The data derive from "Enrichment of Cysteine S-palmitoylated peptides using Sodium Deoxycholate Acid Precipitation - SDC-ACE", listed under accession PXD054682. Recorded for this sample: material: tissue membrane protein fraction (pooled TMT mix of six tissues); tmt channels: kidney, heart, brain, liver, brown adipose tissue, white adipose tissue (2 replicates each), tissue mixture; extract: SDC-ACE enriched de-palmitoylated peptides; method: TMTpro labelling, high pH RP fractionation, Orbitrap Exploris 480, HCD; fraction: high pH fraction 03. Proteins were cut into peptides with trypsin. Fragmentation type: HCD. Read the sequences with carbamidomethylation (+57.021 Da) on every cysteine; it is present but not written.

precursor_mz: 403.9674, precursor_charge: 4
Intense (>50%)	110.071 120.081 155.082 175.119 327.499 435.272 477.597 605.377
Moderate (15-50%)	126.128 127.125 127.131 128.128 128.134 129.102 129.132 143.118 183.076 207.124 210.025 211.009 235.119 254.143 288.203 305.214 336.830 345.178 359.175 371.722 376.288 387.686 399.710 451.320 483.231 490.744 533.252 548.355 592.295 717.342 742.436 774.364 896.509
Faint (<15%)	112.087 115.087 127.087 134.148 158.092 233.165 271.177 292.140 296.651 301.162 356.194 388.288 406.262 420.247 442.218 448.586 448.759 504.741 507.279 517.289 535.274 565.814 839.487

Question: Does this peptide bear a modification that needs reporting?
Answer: Yes (cyclisation to pyroglutamate on the N-terminus).

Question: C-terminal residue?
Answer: It is arginine (R).

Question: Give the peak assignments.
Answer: imm(H) at 110.07, imm(R-NH3) at 112.09, imm(F) at 120.08, a2 at 155.08, y1-NH3 at 158.09, y1 at 175.12, b2 at 183.08, internal PH-CO at 207.12, internal PH at 235.12, y2-NH3 at 271.18, y2 at 288.20, internal PHG at 292.14, internal SGR at 301.16, b10(3+) at 336.83, b7(2+) at 359.18, y6(2+) at 371.72, b8(2+) at 387.69, prec-NH3(4+) at 399.71, y7(2+) at 420.25, y3 at 435.27, y12(3+) at 448.59, y8(2+) at 448.76, y13(3+) at 477.60, b5 at 483.23, b10(2+) at 504.74, y9(2+) at 517.29, b11(2+) at 533.25, y4 at 548.36, y10(2+) at 565.81, y5 at 605.38, b7 at 717.34, y6 at 742.44, b8 at 774.36, y7 at 839.49, y8 at 896.51

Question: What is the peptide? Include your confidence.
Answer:
1) [-17.0265]-QASGRPHGPHGLFLR | 99%

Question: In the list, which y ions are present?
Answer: y1, y2, y3, y4, y5, y6, y7, y8, y9, y10, y12 and y13.